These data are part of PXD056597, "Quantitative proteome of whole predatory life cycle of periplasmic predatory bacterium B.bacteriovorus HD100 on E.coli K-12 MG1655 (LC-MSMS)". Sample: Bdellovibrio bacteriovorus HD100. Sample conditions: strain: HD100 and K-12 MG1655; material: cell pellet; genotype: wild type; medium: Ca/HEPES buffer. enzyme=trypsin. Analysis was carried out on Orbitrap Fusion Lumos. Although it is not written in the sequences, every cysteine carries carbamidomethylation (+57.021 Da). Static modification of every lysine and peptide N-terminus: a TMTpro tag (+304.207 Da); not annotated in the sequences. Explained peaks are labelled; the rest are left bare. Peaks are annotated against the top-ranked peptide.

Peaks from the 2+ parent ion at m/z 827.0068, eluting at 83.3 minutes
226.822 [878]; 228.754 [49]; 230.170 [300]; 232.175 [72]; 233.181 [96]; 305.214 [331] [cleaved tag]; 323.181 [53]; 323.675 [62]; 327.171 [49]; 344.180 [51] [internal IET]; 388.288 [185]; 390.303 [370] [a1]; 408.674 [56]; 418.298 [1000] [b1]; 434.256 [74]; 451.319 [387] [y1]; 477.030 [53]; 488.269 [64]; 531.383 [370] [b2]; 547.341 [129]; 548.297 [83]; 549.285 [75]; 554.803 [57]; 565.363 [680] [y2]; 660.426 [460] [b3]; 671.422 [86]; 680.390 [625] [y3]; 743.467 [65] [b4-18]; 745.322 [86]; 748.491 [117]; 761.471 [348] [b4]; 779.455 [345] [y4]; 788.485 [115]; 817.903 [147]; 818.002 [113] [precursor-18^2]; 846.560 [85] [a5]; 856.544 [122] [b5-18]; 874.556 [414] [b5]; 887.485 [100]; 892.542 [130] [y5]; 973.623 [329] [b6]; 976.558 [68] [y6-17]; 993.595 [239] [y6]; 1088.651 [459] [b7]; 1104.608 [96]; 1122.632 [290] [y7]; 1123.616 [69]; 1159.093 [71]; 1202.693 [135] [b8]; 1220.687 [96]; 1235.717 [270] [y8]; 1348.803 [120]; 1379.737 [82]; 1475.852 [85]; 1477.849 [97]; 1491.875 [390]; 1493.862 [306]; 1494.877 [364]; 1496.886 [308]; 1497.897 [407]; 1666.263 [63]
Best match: LIETLVDNK, almost certain, 99%
PTMs: only the fixed ones
Chemical formula: C62[13C]14H131N13[15N]4O22
Calculated mass: 1652.0006 Da
Mass error: -0.9 ppm
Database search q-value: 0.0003
From protein: DNA ligase (ligA, Q6MRL9)
Protein positions: 478-486
Organism: Bdellovibrio bacteriovorus
Precursor neutral mass: 1651.999 Da
Residues whose order the peaks leave open: none